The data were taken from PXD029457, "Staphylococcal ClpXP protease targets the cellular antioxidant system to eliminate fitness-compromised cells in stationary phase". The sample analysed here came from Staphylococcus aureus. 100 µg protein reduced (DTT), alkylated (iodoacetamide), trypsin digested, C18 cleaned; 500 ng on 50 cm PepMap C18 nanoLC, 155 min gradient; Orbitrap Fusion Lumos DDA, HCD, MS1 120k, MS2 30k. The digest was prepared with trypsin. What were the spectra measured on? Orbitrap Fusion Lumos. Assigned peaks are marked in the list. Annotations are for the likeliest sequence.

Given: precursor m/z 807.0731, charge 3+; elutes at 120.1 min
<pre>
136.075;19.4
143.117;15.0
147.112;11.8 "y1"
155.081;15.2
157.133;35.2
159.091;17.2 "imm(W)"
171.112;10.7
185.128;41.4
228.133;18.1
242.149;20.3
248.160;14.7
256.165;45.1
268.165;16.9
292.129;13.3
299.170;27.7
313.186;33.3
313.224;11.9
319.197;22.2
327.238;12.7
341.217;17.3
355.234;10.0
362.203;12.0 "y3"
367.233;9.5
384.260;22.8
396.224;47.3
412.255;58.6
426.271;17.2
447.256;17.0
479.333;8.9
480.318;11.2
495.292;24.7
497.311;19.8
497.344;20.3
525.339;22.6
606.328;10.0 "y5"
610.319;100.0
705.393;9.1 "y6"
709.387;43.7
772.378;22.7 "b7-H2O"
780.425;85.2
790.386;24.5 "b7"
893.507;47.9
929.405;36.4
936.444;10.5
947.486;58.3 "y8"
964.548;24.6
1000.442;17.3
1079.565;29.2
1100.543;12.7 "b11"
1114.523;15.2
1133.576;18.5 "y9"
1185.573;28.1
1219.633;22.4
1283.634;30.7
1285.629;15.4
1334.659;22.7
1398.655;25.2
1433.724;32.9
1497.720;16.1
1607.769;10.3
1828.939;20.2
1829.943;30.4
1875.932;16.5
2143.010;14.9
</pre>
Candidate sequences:
#1 HGFISFTPVGGWWNQVMLSQK (0.90)
PTMs: none
Elemental formula: C114H163N29O28S
Calculated mass: 2418.1943 Da
Precursor mass error: +1.3 ppm
Share of listed intensity explained: 13%
Cleavages seen: 8 of 20
Precursor neutral mass: 2418.197 Da
Order not fixed by the main ion series: H1-T7, P8-G11, N14-Q15, M17-L18, S19-Q20